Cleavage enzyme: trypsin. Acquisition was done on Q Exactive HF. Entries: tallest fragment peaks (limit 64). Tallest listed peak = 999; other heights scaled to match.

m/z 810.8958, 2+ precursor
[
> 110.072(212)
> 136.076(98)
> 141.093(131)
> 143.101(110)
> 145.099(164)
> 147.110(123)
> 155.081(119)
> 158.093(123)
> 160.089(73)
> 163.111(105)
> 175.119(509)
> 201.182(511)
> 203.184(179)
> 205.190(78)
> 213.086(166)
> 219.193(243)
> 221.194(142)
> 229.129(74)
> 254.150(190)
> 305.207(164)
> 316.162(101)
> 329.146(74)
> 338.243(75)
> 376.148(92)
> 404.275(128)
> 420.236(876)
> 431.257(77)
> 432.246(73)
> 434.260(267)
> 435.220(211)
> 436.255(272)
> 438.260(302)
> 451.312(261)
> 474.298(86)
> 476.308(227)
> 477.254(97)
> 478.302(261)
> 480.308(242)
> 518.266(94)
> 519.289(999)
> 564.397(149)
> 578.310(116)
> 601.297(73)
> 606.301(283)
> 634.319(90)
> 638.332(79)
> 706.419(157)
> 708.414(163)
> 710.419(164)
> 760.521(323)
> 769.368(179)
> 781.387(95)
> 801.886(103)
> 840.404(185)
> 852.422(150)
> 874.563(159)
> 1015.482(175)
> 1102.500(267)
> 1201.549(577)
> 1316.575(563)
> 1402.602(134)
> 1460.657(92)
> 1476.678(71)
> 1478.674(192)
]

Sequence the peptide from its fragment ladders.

The uncharged mass of the precursor at m/z 810.8958 (2+) is 1619.777 Da.

y ions, from the C-terminus, starting at water plus a proton (19.018):
y1 175.119: +156.101 = R
y 519.289: +344.170 = residues not identified by this step
y 634.319: +115.030 = D
y 781.387: +147.068 = F
y 852.422: +71.035 = A
y 1015.482: +163.060 = Y
Between the last y ion and the whole peptide (MH+): 605.30 = tentatively D + W, after taking off the terminal +304.21, order unknown

b-ion series, N-terminus onward, starting at 1.007 (a proton):
b1 420.236: +419.229 = D with the terminal +304.21
b2 477.254: +57.018 = G
b3 606.301: +129.047 = E
b4 769.368: +163.067 = Y
b5 840.404: +71.036 = A
b7 1102.500: +262.096 = tentatively D + F, or M + M, order unknown

Reading, N- to C-terminus: (+304.21)-DGEYAFD<344.170>R (unresolved stretches are given as masses).

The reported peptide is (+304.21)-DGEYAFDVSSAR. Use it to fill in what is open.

VSSA accounts for the 344.170 gap (calc. 344.170).
The whole peptide comes to 1619.773 Da, against 1619.777 measured.

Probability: 99%
Assignments:
136.076	imm(Y)
158.093	y1-17
175.119	y1
229.129	y2-17
316.162	y3-17
420.236	b1
477.254	b2
519.289	y5
578.310	a3
606.301	b3
634.319	y6
769.368	b4
781.387	y7
801.886	p-18^2+
840.404	b5
852.422	y8
1015.482	y9
1102.500	b7